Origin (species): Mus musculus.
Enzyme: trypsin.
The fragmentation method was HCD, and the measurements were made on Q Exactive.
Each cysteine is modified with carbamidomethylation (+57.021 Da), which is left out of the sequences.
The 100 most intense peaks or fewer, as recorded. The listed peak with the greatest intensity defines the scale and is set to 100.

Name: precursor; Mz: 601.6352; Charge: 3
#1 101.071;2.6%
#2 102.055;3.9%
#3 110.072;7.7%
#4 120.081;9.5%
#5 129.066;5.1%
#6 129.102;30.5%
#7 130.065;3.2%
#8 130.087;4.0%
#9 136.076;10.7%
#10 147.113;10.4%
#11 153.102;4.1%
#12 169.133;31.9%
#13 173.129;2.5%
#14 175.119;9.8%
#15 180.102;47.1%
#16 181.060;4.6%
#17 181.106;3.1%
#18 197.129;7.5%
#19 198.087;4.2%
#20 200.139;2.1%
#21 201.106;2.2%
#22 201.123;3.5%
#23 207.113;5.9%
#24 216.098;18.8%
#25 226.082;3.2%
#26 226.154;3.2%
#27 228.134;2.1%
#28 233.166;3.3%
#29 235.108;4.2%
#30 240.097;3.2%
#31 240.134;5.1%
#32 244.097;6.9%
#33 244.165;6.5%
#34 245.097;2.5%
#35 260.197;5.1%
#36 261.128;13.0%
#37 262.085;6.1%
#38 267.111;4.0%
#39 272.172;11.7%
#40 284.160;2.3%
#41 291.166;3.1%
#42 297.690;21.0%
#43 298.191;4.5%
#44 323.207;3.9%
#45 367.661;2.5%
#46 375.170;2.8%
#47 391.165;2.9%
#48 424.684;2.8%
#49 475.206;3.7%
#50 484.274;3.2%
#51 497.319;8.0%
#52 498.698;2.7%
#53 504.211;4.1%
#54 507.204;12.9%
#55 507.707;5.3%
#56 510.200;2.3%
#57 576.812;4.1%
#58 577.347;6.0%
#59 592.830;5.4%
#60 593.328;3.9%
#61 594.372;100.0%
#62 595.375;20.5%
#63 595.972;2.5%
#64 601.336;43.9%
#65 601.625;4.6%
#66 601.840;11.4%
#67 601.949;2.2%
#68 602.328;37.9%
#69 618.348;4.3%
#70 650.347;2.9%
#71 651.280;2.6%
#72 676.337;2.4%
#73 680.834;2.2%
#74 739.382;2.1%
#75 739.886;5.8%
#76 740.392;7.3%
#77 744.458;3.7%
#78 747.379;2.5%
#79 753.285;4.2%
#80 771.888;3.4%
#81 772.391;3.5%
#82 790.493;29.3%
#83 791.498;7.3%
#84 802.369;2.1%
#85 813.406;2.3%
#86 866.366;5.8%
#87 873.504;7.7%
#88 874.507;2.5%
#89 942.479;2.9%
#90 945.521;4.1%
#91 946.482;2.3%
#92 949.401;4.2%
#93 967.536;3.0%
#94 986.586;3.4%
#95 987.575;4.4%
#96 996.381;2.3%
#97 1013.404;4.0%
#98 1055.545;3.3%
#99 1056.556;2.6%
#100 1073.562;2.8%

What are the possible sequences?
LM(+15.99)NEFTNM(+15.99)PVPPKPR
Certainty: high, 99%
Not ruled out: -

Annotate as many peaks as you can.
102.055: E immonium | 120.081: F immonium | 175.119: y1 | 197.129: b2-64 | 261.128: b2 | 272.172: y2 | 297.690: y5^2+ | 298.191: y5^2+ 13C | 323.207: PPK internal | 375.170: b3 | 497.319: y4 | 504.211: b4 | 510.200: FTNM(+15.99) internal | 576.812: y10^2+ | 577.347: y5-17 | 594.372: y5 | 595.375: y5 13C | 618.348: y11-64^2+ | 650.347: y11^2+ | 651.280: b5 | 739.886: y13-64^2+ | 740.392: y13-64^2+ 13C | 771.888: y13^2+ | 772.391: y13^2+ 13C | 790.493: y7 | 791.498: y7 13C | 802.369: b7-64 | 866.366: b7 | 949.401: b8-64 | 987.575: y9-64 | 996.381: b8-17 | 1013.404: b8

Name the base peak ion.
The signal at m/z 594.372 is annotated y5: the last 5 residues (PPKPR), charge 1+.

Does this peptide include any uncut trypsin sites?
None present.